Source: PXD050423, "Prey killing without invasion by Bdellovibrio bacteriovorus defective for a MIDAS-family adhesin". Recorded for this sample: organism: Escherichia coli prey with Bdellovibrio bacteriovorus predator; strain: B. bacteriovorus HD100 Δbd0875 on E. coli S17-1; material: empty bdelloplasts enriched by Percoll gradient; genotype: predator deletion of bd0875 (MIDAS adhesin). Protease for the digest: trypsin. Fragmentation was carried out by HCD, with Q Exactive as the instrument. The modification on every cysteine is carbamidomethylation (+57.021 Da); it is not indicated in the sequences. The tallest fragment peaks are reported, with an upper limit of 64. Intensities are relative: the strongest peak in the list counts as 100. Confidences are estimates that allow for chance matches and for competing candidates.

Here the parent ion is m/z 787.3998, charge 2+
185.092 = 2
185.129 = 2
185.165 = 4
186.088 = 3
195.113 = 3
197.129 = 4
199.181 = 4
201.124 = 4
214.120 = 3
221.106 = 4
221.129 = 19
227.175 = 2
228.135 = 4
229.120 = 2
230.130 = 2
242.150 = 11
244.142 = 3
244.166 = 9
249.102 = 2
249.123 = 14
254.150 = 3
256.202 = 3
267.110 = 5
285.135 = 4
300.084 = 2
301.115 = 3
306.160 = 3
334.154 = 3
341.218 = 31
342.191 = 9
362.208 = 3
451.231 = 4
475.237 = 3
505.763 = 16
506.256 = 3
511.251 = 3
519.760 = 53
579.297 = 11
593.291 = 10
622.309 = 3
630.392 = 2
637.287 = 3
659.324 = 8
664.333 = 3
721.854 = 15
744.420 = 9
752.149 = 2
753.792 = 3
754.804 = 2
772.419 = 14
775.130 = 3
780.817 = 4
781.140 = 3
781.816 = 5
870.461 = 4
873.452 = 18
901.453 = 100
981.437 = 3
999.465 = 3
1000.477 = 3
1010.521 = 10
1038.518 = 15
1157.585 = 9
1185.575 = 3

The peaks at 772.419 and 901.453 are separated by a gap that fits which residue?
The gap comes to 129.034. The residue that fits is glutamate (E), residue mass 129.043.

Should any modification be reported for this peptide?
No, none to report.

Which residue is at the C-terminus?
Leucine or isoleucine, symbol L/I.

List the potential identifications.
NARPGYLEHFWAL [99%]

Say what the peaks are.
| m/z | ion |
|---|---|
| 186.088 | b2 |
| 342.191 | b3 |
| 659.324 | b6 |
| 772.419 | b7 |
| 901.453 | b8 |
| 451.231 | b8²⁺ |
| 1038.518 | b9 |
| 519.760 | b9²⁺ |
| 1185.575 | b10 |
| 593.291 | b10²⁺ |
| 721.854 | b12²⁺ |
| 185.129 | y2-H2O |
| 511.251 | b9-NH3²⁺ |
| 744.420 | a7 |
| 1010.521 | a9 |
| 1157.585 | a10 |
| 267.110 | EH internal |
| 285.135 | HF internal |
| 306.160 | FW-CO internal |
| 334.154 | FW internal |

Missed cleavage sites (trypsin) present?
Missed cleavages: none.

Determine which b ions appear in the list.
b2, b3, b6, b7, b8, b9, b10 and b12.

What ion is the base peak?
Assignment for m/z 901.453: b8, i.e. the first 8 residues (NARPGYLE), charge 1+.

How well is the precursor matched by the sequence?
A theoretical m/z of 787.3991 puts the error at +0.8 ppm.